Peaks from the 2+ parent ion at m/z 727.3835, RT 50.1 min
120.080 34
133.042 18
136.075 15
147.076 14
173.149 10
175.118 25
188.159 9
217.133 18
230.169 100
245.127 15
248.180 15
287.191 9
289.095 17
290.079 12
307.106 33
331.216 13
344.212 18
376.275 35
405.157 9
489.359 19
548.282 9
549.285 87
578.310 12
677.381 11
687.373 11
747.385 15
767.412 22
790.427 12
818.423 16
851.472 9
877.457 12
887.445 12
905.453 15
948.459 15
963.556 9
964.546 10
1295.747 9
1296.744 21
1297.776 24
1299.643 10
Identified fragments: y1 175.118, y7 767.412, b1 344.212, b7 948.459, immonium F 120.080, intact tag 230.169
Top hit: [TMT6plex]-NVEDGFGIAFR
Estimated confidence: 90%
Runners-up: none in contention
Mods: a TMT 6/10/11-plex tag on the N-terminus
Monoisotopic mass: 1452.7564 Da
Precursor mass error: -2.7 ppm
Intensity explained: 28%
Precursor neutral mass: 1452.752 Da

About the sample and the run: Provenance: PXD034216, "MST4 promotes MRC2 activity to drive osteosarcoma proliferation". The specimen is from Homo sapiens. Experimental condition: strain: SaOS-2; material: osteosarcoma cells; tmt mix: MST4 overexpression and empty vector control, three replicates each. Digested with trypsin. Spectra were recorded on Orbitrap Fusion using HCD fragmentation.